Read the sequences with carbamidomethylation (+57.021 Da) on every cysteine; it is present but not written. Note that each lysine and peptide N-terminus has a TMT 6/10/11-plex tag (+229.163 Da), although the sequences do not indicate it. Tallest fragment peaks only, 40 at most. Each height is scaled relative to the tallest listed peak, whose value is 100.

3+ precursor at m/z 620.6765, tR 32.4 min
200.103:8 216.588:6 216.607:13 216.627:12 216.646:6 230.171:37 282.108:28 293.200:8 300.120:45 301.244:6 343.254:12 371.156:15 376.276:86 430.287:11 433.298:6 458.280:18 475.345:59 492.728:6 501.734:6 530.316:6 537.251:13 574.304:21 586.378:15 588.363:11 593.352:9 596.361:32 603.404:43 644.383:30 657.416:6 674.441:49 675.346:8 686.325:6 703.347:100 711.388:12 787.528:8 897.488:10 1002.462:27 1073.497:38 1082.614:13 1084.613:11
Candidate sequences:
#1 ESQEPSDALAQVK (very high, 99%)
PTMs: only the fixed ones
Molecular formula: C74[13C]8H136N18[15N]2O28
Calculated mass: 1859.0042 Da
Share of listed intensity explained: 69%
Backbone bonds with an ion: 8 of 12
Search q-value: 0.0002
Taxon: Rattus norvegicus
Measured neutral mass: 1859.008 Da
Fragment annotation: 200.103 int. AQ; 230.171 whole tag; 282.108 int. PSD-18; 300.120 int. PSD; 371.156 int. PSDA; 376.276 y1; 475.345 y2; 574.304 b3; 586.378 y3-17; 603.404 y3; 657.416 y4-17; 674.441 y4; 686.325 b4-17; 703.347 b4; 787.528 y5; 1002.462 b7; 1073.497 b8

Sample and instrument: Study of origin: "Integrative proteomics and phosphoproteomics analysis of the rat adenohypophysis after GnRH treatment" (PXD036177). Organism(s): Rattus norvegicus. Sample details: material: adenohypophysis; multiplexed conditions: negative control and GnRH (gonadorelin) treated. Proteolysis was carried out with trypsin. Acquisition: HCD on Q Exactive HF.